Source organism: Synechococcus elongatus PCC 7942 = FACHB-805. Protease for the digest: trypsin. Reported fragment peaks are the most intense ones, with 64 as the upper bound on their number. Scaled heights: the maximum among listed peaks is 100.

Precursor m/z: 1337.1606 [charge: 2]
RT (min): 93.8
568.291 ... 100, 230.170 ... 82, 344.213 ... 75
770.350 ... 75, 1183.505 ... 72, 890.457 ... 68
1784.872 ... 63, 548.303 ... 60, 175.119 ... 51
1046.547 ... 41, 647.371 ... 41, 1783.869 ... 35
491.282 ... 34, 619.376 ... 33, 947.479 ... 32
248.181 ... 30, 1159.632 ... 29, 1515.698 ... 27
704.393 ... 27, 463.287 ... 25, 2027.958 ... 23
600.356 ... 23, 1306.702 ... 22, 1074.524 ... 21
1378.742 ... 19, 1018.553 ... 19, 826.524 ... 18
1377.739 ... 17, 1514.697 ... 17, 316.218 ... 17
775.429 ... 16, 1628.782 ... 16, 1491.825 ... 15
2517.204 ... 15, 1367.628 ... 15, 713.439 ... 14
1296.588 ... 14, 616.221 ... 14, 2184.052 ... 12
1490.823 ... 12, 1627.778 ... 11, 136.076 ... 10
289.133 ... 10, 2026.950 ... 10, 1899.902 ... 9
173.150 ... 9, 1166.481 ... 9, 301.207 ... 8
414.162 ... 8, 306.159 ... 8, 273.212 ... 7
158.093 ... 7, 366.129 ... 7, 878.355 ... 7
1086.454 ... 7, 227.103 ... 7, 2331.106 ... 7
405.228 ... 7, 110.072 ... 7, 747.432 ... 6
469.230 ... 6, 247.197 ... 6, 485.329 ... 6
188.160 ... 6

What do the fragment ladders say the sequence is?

Given a precursor m/z of 1337.1606 and a charge of 2+, the neutral mass equals 2672.307 Da.

y ladder from the C-terminus, baseline water + proton = 19.018:
y1 175.119: +156.101 = R
y2 306.159: +131.040 = M
y3 405.228: +99.069 = V
y4 568.291: +163.063 = Y
y6 770.350: +202.059 = possibly A + M, or D + S (order not shown)
y? 1086.454: +316.104 = an unassigned stretch
y? 1183.505: +97.051 = P
y? 1296.588: +113.083 = L/I
y? 1367.628: +71.040 = A
y? 1514.697: +147.069 = F
y? 1627.778: +113.081 = L/I
y? 1783.869: +156.091 = possibly R, or G + V (order not shown)
y? 2026.950: +243.081 = possibly D + Q, or E + N, or G + W (order not shown)
From: last y ion; to: whole peptide (MH+); difference: 646.36 = an unassigned stretch

The b series is read from the N-terminus and starts from a proton (1.007):
b1 344.213: +343.206 = N with the terminal +229.16
b2 491.282: +147.069 = F
b3 548.303: +57.021 = G
b4 647.371: +99.068 = V
b5 704.393: +57.022 = G
b6 775.429: +71.036 = A
b7 890.457: +115.028 = D
b8 947.479: +57.022 = G
b9 1046.547: +99.068 = V
b10 1159.632: +113.085 = L/I
b11 1306.702: +147.070 = F
b12 1377.739: +71.037 = A
b13 1490.823: +113.084 = L/I

Reading, N- to C-terminus: (+229.16)-NFGVGADGVLFALP<gap 316.104><gap 202.059>YVMR (unresolved stretches are given as masses). L is written for L/I.

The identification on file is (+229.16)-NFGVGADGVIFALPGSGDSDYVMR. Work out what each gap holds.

The gap of 316.104 is GSGD, calculated 316.102.
The gap of 202.059 is SD, calculated 202.059.
The peptide's calculated mass is 2672.311 Da.

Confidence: 0.99
Fragment matches: 568.291 -> y4; 230.170 -> intact tag; 344.213 -> b1; 770.350 -> y6; 1183.505 -> y11; 890.457 -> b7; 1784.872 -> y17 M+1; 548.303 -> b3; 175.119 -> y1; 1046.547 -> b9; 647.371 -> b4; 1783.869 -> y17; 491.282 -> b2; 619.376 -> a4; 947.479 -> b8; 1159.632 -> b10; 1515.698 -> y14 M+1; 704.393 -> b5; 463.287 -> a2; 2027.958 -> y20 M+1; 1306.702 -> b11; 1378.742 -> b12 M+1; 1018.553 -> a9; 1377.739 -> b12; 1514.697 -> y14; 316.218 -> a1; 775.429 -> b6; 1628.782 -> y15 M+1; 1491.825 -> b13 M+1; 1367.628 -> y13; 1296.588 -> y12; 1490.823 -> b13; 1627.778 -> y15; 136.076 -> immonium Y; 289.133 -> y2-NH3; 2026.950 -> y20; 1166.481 -> y11-NH3; 414.162 -> PGSGD internal; 306.159 -> y2; 158.093 -> y1-NH3; 366.129 -> SDY internal; 1086.454 -> y10; 405.228 -> y3; 747.432 -> a6